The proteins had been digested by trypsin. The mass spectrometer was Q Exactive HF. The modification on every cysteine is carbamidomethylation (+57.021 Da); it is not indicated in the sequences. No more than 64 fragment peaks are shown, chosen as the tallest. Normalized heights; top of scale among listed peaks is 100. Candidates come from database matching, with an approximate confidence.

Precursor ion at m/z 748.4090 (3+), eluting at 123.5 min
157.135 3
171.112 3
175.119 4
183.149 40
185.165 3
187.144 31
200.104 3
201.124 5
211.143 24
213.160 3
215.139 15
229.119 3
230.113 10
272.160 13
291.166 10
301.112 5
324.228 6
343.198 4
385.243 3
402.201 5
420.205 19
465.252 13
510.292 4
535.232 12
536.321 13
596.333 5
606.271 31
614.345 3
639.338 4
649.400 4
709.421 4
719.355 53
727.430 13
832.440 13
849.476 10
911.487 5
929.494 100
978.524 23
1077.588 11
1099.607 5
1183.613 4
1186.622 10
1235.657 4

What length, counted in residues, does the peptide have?
The peptide is 22 residues long.

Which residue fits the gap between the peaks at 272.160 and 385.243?
They sit 113.083 apart, and that matches leucine or isoleucine (L/I) (residue mass 113.084).

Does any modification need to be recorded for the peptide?
Negative.

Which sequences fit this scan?
1. TLGITQLMAQSGLPILADEGSK, good, 90%

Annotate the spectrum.
171.112 -> internal-LG, 183.149 -> internal-LP-CO, 187.144 -> a2, 200.104 -> internal-AQ, 211.143 -> internal-LP, 215.139 -> b2, 230.113 -> internal-TQ, 272.160 -> b3, 291.166 -> y3, 324.228 -> internal-LPI, 343.198 -> internal-ITQ, 385.243 -> b4, 402.201 -> y4-H2O, 420.205 -> y4, 465.252 -> y9²⁺, 510.292 -> internal-PILAD, 535.232 -> y5, 596.333 -> b6-H2O, 606.271 -> y6, 614.345 -> b6, 639.338 -> internal-PILADE, 709.421 -> b7-H2O, 719.355 -> y7, 727.430 -> b7, 832.440 -> y8, 911.487 -> b9-H2O, 929.494 -> y9, 1099.607 -> y11, 1183.613 -> b12-H2O, 1186.622 -> y12

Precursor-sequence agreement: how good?
We calculate m/z 748.4032, so the error is +7.7 ppm.

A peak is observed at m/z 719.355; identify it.
At m/z 719.355: y7, corresponding to the last 7 residues (LADEGSK), charge 1+.

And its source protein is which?
Endonuclease MutS2 (mutS2, Q8DSD1), residues 340 to 361.